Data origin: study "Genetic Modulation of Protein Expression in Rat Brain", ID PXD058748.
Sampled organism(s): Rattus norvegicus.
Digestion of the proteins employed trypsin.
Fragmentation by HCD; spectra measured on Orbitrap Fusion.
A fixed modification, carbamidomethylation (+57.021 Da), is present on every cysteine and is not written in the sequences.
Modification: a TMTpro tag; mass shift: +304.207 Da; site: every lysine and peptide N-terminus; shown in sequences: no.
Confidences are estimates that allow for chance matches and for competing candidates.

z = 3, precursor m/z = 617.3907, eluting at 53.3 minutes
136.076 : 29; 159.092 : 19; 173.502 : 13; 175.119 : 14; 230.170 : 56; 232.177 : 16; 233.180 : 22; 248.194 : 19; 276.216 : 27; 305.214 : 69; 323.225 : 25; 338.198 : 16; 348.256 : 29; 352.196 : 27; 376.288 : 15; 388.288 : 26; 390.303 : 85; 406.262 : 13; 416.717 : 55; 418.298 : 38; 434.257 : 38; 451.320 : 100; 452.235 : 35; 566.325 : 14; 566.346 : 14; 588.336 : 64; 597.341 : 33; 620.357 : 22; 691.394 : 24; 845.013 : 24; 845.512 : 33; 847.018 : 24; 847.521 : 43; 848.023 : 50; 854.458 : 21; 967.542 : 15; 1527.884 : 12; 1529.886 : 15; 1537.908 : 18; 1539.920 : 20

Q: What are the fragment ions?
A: 136.076: immonium Y, 305.214: tag ion, 406.262: a1, 434.257: b1, 451.320: y1, 620.357: b3, 691.394: b4, 854.458: b5, 967.542: b6

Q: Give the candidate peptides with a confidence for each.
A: EVSAYIKK, probability 99%

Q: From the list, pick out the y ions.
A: y1.